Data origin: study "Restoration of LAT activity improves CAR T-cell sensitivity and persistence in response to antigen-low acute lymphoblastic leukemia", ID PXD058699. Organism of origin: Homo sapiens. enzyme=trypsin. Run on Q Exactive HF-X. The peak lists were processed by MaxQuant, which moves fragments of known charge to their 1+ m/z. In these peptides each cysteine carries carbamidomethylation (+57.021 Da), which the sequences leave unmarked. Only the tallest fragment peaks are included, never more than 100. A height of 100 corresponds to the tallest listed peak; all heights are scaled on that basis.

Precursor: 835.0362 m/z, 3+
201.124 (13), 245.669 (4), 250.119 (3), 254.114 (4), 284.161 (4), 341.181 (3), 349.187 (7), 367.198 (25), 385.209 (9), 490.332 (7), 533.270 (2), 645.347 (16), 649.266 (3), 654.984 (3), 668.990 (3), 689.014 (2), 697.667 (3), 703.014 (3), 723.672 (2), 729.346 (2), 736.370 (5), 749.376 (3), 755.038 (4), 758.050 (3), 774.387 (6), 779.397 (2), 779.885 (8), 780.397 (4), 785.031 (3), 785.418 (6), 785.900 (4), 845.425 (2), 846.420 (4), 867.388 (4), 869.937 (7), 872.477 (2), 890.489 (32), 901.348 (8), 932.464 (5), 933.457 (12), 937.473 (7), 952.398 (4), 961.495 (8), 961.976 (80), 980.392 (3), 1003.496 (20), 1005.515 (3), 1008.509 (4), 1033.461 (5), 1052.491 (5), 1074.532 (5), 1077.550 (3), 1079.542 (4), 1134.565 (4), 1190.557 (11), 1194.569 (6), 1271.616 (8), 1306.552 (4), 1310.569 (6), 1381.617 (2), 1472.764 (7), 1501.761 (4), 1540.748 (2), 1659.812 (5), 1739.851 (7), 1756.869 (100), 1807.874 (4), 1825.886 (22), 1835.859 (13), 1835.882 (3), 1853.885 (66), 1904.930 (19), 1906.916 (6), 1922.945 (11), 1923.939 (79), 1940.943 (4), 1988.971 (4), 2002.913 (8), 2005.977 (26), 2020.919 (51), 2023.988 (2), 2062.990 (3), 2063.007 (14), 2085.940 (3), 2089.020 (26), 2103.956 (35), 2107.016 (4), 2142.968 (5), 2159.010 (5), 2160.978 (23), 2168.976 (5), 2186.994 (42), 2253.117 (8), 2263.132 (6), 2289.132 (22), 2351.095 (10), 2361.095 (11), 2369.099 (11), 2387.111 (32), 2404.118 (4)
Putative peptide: LSTT[+79.9663]PS[+79.9663]PTSSLHEDGVEDFR[+6.0201]R[+6.0201]
Est. probability: 95%
Could also be: nothing close
PTMs: phosphorylation on T4, phosphorylation on S6, a heavy SILAC label on R20 and a heavy SILAC label on R21 | Monoisotopic mass: 2502.0868 Da | Mass error: -0.0 ppm | Protein: TOX high mobility group box family member 4 (TOX4, O94842) | Position in protein: 173-193 | Residues whose order the peaks leave open: L1-S2, T3-T4, P5-S6, S10-L11, G15-D18, F19-R21
Assigned peaks: 490.332 y3 +FR[+6.0201]R[+6.0201], 245.669 y3++, 890.489 y7, 1005.515 y8 +D, 1134.565 y9 +E, 1271.616 y10 +H, 736.370 y12++ +SL, 779.885 y13++ +S, 1659.812 y14 +T, 1756.869 y15 +P, 2020.919 y17 +PS[+79.9663], 201.124 b2 +LS, 872.477 y7-H2O, 1540.748 y13-H2O, 1739.851 y15-NH3, 869.937 y15-H2O++, 1825.886 y16-H3PO4, 1922.945 y17-H3PO4, 2002.913 y17-H2O, 961.976 y17-H3PO4++, 2103.956 y18-H3PO4, 1052.491 y18-H3PO4++, 284.161 b3-H2O, 385.209 b4-H3PO4, 649.266 b6-H3PO4